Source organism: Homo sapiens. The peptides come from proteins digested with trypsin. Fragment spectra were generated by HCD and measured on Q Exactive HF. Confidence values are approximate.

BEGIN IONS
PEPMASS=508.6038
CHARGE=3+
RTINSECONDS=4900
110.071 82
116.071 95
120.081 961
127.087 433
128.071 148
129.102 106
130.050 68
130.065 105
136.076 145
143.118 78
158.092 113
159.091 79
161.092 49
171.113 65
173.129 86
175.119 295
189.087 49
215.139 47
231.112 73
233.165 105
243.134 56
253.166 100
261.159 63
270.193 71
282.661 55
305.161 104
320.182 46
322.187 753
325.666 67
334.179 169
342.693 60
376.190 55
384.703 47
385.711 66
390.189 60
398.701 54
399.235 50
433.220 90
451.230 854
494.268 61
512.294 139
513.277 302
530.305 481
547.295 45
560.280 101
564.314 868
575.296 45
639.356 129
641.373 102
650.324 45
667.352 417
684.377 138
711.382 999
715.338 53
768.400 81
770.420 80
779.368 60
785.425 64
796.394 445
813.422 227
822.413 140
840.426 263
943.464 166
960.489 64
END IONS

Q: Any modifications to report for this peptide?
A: Yes, the peptide has carbamylation on K5.

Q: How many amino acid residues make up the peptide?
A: A total of 11 residues.

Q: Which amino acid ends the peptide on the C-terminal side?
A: R, arginine.

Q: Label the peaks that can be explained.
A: 120.081 is imm. F, 127.087 is b2-NH3++, 158.092 is y1-NH3, 175.119 is y1, 215.139 is LE-CO internal, 233.165 is FL-CO internal, 243.134 is LE internal, 253.166 is b2-NH3, 261.159 is FL internal, 270.193 is b2, 282.661 is y4++, 305.161 is y2-NH3, 322.187 is y2, 334.179 is b5-NH3++, 342.693 is b5++, 398.701 is b6-NH3++, 399.235 is b3, 433.220 is y3-H2O, 451.230 is y3, 513.277 is b4, 564.314 is y4, 667.352 is b5-NH3, 684.377 is b5, 711.382 is y5, 785.425 is a6, 796.394 is b6-NH3, 813.422 is b6, 822.413 is y6-H2O, 840.426 is y6, 943.464 is b7-NH3, 960.489 is b7

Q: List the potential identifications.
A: LRENK(carb)EFLEFR
Est. probability: 90%

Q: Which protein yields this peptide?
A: Protein NipSnap homolog 2 (NIPSNAP2, O75323), residues 144 to 154.

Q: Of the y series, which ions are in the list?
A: y1, y2, y3, y4, y5 and y6.

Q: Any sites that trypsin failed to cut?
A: The sequence shows 1: after R2.

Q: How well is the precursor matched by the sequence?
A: Theoretical m/z 508.6037; mass error +0.2 ppm.